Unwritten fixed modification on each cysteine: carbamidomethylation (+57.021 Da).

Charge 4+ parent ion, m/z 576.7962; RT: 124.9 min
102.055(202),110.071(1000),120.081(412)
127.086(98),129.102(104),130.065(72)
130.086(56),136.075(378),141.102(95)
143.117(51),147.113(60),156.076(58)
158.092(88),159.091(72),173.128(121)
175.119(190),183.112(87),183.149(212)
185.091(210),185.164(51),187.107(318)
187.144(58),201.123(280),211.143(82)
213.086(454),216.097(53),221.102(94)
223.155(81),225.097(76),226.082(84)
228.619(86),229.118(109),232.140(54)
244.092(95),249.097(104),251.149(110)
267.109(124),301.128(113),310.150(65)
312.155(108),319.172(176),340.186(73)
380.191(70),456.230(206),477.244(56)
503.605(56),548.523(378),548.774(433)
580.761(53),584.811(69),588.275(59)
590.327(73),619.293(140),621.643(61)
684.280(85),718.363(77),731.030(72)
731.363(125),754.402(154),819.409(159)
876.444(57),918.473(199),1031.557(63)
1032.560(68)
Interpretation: IPDVENEPIEHLVTVYHSGR
Confidence: 0.99
Not ruled out: nothing close
Error: +0.5 ppm; Bond coverage: 13 of 19; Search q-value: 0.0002; Protein's organism: Brugia malayi; Order not shown by the fragments: D3-E7, P8-E10
Peak labels: 102.055 imm. E, 110.071 imm. H, 136.075 imm. Y, 158.092 y1-NH3, 175.119 y1, 183.149 a2, 211.143 b2, 228.619 y4²⁺, 232.140 y2, 310.150 y5²⁺, 312.155 internal-PDV, 319.172 y3, 340.186 internal-EPI, 380.191 internal-IEH, 456.230 y4, 477.244 internal-PIEH, 548.523 y19⁴⁺, 548.774 y19⁴⁺ isotope, 584.811 y10²⁺, 590.327 internal-PIEHL, 619.293 y5, 684.280 internal-PDVENE, 718.363 y6, 731.030 y19³⁺, 731.363 y19³⁺ isotope, 754.402 y13²⁺, 819.409 y7, 918.473 y8, 1031.557 y9, 1032.560 y9 isotope

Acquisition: This one is from Brugia malayi. Experimental condition: material: microfilariae; time: microfilariae; treatment: PNGase F deglycosylation in 18O water; extract: total tryptic peptides (no enrichment). The protein sample was treated with trypsin for digestion. Spectra from Q Exactive, fragmentation method HCD.